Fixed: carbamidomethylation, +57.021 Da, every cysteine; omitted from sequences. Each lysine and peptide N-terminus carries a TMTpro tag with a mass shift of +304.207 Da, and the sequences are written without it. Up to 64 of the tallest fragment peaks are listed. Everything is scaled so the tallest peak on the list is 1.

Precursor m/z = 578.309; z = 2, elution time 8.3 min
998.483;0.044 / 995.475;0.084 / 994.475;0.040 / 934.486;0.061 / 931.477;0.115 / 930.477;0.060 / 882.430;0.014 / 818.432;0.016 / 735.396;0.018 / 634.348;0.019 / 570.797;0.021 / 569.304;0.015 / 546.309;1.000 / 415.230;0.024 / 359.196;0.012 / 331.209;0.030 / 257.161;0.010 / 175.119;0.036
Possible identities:
1) GNSATM[Oxidation]VR	90%
Bond coverage: 4 of 7
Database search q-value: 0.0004
Species: Mus musculus
Precursor neutral mass: 1154.603 Da
Peak identities:
175.12 → y1
257.16 → y2-17
546.31 → prec-64^2
569.30 → prec-18^2
634.35 → b4
735.40 → b5
818.43 → b6-64
882.43 → b6

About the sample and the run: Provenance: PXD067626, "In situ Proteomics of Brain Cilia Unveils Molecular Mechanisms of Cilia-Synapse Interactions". Sample source (organism): Mus musculus. Conditions of this sample: extract: streptavidin-enriched biotinylated proteins; fraction: fraction 5. Enzymatic digestion was performed using trypsin. The data were collected using HCD fragmentation.